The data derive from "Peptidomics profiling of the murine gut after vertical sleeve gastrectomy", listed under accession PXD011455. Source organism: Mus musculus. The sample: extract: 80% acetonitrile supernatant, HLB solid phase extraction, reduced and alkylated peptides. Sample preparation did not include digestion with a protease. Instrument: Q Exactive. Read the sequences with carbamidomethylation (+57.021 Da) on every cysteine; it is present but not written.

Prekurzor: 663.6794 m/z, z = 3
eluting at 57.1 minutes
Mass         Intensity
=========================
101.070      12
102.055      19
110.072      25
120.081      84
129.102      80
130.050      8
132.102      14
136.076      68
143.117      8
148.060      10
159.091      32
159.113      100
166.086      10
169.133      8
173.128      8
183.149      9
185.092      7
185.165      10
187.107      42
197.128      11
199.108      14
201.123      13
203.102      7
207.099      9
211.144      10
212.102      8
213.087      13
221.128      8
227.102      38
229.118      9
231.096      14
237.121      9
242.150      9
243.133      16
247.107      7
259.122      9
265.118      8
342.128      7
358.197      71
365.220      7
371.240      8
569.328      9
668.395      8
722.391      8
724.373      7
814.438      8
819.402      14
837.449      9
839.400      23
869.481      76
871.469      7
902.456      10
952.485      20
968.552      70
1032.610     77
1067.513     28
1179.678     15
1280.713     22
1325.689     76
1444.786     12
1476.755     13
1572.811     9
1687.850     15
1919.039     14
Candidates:
1. SVETEYTFPLTEKVKAF (prob. 99%)
Modifications: none
Share of listed intensity explained: 35%
Bond coverage: 10 of 16
Peak labels: 166.086 is y1+; 237.121 is y2+; 365.220 is y3+; 1032.610 is y9+; 1179.678 is y10+; 1280.713 is y11+; 722.391 is y12++; 1572.811 is y13+; 837.449 is y14++; 187.107 is b2+; 159.113 is a2+; 569.328 is internal PLTEK; 668.395 is internal PLTEKV; 102.055 is imm E; 120.081 is imm F; 136.076 is imm Y